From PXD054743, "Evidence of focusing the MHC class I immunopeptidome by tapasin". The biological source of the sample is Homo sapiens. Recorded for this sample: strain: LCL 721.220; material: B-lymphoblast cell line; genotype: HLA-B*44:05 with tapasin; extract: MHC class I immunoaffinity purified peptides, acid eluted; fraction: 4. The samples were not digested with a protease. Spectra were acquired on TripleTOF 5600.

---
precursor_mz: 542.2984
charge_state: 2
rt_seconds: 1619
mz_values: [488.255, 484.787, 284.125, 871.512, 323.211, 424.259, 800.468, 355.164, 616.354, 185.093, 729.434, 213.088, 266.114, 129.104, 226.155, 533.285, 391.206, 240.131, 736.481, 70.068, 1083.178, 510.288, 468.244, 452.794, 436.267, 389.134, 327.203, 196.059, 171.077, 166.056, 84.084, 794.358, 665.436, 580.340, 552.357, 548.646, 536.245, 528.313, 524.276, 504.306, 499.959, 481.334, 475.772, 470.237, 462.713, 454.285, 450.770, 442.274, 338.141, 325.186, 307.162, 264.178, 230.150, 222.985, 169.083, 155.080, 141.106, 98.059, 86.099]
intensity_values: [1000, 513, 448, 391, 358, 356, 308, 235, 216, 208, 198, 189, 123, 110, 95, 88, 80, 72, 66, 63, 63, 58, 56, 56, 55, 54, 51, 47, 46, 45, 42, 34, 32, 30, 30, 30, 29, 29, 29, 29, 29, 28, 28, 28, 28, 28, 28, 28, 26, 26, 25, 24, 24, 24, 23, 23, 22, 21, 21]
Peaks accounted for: {"166.056": "y1", "391.206": "y3", "488.255": "y4", "616.354": "y5", "729.434": "y6", "800.468": "y7", "871.512": "y8", "436.267": "y8++", "484.787": "y9++", "213.088": "b2", "284.125": "b3", "355.164": "b4", "468.244": "b5", "230.150": "y2-CH4SO", "327.203": "y3-CH4SO", "424.259": "y4-CH4SO", "552.357": "y5-CH4SO", "665.436": "y6-CH4SO", "266.114": "b3-H2O", "450.770": "b9-H2O++", "185.093": "a2", "533.285": "prec-H2O++", "226.155": "internal KP", "323.211": "internal KPP", "70.068": "imm. P", "86.099": "imm. L/I"}
Peptide: DPAALKPPKM(ox)
Assignment confidence: almost certain
Other candidates: none
Modifications: oxidation on M10
Chemical formula: C48H82N12O14S
Share of listed intensity explained: 81%
Bond coverage: 8 of 9
Stretches of unproven order: P8-K9